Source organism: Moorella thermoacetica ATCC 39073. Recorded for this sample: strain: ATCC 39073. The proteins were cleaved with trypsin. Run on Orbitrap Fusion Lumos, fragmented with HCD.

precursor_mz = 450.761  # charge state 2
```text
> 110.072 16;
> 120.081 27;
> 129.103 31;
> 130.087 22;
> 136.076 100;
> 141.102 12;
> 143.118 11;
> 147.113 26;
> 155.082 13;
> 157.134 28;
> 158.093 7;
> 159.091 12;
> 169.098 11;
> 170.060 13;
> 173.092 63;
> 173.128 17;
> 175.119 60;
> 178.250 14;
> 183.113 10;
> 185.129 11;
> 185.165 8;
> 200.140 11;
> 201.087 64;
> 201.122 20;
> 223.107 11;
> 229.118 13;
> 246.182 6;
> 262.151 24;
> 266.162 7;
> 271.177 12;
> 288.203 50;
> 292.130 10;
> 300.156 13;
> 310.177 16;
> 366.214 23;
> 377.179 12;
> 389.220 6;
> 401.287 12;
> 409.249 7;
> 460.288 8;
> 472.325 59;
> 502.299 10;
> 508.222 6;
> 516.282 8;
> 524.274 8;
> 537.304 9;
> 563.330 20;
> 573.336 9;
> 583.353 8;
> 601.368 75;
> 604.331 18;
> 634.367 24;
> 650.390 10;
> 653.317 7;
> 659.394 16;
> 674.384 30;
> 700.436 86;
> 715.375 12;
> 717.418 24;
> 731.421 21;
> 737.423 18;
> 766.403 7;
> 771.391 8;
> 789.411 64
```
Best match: AEVEAILR (confidence 0.99)
Elemental formula: C39H69N11O13
Calculated monoisotopic mass: 899.5076 Da
Share of listed intensity explained: 37%
Bond coverage: 6 of 7
Species: Moorella thermoacetica
Observed mass: 899.507 Da
Annotation: 158.093: y1-NH3; 173.092: a2; 175.119: y1; 201.087: b2; 271.177: y2-NH3; 288.203: y2; 300.156: b3; 401.287: y3; 472.325: y4; 583.353: y5-H2O; 601.368: y5; 700.436: y6